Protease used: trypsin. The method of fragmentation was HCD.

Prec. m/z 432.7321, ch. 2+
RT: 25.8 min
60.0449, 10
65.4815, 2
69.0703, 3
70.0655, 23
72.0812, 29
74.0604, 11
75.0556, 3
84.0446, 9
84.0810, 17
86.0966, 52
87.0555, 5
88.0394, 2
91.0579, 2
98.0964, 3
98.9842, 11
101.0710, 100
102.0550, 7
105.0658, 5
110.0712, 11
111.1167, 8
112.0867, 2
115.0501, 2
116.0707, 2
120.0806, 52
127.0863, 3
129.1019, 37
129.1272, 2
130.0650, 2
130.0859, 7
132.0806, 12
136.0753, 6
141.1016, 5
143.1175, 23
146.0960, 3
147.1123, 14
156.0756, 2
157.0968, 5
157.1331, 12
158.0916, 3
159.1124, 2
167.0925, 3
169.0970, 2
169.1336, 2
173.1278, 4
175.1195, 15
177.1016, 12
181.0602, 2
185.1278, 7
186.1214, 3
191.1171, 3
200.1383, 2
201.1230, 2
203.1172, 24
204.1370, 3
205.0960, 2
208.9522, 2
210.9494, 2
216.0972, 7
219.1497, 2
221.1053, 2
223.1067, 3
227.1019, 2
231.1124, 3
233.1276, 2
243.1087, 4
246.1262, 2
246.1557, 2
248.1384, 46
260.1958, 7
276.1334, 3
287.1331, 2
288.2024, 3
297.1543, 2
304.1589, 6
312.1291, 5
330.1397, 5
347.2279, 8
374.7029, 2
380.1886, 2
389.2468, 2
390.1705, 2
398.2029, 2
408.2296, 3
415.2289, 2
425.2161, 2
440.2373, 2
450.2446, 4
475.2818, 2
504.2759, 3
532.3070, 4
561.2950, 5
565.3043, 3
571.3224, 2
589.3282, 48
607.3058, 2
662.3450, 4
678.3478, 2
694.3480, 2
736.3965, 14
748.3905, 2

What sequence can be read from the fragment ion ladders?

The neutral mass of the precursor (m/z 432.7321, 2+) is 863.450 Da.

y ladder from the C-terminus, baseline water + proton = 19.018:
y1 147.1123: +128.0945 = K
y2 260.1958: +113.0835 = L/I
y3 347.2279: +87.0321 = S
y4 475.2818: +128.0539 = Q
y5 532.3070: +57.0252 = G
y6 589.3282: +57.0212 = G
y7 736.3965: +147.0683 = F
Last y ion to whole peptide (MH+): 128.06 = A with the terminal +57.02

The matched sequence, (+57.02)-AFGGQSLK, has a theoretical mass of 863.450 Da. Telling L from I takes more than these masses.

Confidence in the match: 85%
Fragment matches: 60.0449 [immonium S] | 84.0446 [immonium Q-NH3] | 84.0810 [immonium K-NH3] | 86.0966 [immonium L/I] | 87.0555 [internal GG-CO] | 101.0710 [a1] | 115.0501 [internal GG] | 120.0806 [immonium F] | 129.1019 [y1-H2O] | 130.0859 [y1-NH3] | 147.1123 [y1] | 173.1278 [internal SL-CO] | 177.1016 [internal FG-CO] | 201.1230 [internal SL] | 205.0960 [internal FG] | 216.0972 [internal QS] | 243.1087 [internal GGQ] | 248.1384 [a2] | 260.1958 [y2] | 276.1334 [b2] | 330.1397 [internal GGQS] | 347.2279 [y3] | 475.2818 [y4] | 532.3070 [y5] | 571.3224 [y6-H2O] | 589.3282 [y6] | 736.3965 [y7]